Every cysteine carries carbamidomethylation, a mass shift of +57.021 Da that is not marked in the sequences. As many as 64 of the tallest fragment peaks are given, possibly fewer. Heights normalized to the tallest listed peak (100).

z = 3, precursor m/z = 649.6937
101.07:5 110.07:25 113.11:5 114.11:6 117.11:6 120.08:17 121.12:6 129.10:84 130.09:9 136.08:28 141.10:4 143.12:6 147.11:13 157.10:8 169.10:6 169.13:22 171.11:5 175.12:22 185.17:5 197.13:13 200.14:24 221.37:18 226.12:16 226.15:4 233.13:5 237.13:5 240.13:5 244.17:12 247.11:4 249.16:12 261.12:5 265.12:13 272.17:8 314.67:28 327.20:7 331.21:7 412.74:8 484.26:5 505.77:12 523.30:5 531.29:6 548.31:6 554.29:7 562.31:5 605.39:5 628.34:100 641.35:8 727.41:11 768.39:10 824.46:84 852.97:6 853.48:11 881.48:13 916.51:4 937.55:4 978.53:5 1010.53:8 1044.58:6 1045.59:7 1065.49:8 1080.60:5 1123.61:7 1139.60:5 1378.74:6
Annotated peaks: 175.12 y1 +R | 331.21 y3 +GV | 531.29 y5 +AE | 628.34 y6 +P | 314.67 y6^2 | 727.41 y7 +V | 824.46 y8 +P | 412.74 y8^2 | 937.55 y9 +L | 1139.60 y11 +SD | 641.35 y13^2 +AA | 1378.74 y14 +P | 852.97 y17^2 +PTK | 1010.53 b10 | 505.77 b10^2 | 1123.61 b11 +L | 562.31 b11^2 | 226.12 b2-17 | 129.10 GV-28 internal | 141.10 PA-28 internal | 157.10 GV internal | 169.10 PA internal | 169.13 PV-28 internal | 197.13 PV internal | 226.15 KP internal | 240.13 PAA internal | 327.20 KPT internal
Suggested sequence: (carb)-AKPTKPAASDLPVPAEGVR
ID confidence: confident, 99%
Formula: C85H143N25O27 | Precursor mass error: +0.4 ppm | Explained intensity: 59% | Species: Homo sapiens | Measured neutral mass: 1946.059 Da

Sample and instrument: Species of origin: Homo sapiens. Fragmentation: HCD.